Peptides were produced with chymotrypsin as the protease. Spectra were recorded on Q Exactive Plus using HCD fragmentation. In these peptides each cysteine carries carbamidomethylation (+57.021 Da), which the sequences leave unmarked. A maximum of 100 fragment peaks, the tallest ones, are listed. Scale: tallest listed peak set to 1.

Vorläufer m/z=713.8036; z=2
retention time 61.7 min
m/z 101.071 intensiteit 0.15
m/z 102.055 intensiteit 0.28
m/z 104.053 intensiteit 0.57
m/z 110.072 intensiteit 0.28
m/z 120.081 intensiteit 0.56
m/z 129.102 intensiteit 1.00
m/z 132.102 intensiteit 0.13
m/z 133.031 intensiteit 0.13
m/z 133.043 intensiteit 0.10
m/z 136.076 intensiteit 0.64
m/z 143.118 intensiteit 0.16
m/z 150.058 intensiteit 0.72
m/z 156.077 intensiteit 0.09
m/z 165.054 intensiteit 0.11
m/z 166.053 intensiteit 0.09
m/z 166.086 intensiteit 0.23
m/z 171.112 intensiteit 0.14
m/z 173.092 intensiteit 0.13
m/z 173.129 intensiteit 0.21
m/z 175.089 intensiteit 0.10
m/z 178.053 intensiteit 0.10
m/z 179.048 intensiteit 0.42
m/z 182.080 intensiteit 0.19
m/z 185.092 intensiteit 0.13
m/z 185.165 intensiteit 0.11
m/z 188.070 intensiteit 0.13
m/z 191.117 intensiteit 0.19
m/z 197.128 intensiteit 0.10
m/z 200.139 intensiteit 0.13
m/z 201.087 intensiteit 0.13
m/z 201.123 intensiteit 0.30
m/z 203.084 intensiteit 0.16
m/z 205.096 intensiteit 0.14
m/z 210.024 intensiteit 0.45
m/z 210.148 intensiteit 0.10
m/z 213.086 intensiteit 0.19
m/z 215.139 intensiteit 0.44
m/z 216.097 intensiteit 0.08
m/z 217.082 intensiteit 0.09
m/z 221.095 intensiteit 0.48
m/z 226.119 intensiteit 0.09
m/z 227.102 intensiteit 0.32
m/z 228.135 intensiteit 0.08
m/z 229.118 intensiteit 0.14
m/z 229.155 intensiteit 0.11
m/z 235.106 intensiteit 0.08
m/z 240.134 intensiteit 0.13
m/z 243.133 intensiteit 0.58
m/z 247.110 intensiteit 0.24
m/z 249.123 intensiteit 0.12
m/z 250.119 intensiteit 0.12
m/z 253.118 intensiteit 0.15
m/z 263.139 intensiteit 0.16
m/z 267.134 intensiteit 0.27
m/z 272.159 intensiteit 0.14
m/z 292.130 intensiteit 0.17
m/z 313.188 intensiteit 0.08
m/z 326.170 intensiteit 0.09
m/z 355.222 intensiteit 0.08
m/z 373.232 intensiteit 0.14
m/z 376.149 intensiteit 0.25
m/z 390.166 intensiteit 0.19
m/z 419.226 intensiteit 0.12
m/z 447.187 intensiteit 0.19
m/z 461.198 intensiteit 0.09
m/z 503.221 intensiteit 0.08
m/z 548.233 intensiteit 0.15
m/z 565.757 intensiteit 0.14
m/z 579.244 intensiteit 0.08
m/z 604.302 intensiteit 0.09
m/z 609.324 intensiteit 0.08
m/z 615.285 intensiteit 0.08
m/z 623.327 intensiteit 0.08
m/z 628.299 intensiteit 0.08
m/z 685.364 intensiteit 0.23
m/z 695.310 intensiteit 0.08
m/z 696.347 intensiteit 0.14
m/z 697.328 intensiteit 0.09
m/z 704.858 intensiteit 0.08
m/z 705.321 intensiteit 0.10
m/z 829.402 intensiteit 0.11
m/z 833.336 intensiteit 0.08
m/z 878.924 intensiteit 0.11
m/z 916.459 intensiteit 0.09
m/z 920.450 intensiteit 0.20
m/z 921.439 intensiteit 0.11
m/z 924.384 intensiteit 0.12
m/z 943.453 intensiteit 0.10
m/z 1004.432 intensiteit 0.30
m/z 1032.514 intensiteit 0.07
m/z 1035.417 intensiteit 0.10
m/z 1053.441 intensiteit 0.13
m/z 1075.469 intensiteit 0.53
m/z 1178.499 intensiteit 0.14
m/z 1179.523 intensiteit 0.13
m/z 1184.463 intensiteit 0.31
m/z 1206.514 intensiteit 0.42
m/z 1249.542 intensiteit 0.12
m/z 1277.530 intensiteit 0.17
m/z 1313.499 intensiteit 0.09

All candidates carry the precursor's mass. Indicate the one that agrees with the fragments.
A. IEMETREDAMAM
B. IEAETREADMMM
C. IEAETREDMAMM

Answer: A
b and y ions matched: 12 for A, 6 for B and 7 for C.

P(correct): 99%
Explained peaks: [(102.055, "immonium E"), (104.053, "immonium M"), (150.058, "y1"), (203.084, "y2-H2O"), (215.139, "a2"), (221.095, "y2"), (243.133, "b2"), (503.221, "b4"), (924.384, "y8"), (1004.432, "b8"), (1035.417, "y9-H2O"), (1053.441, "y9"), (1075.469, "b9"), (1184.463, "y10"), (1206.514, "b10"), (1277.530, "b11"), (1313.499, "y11")]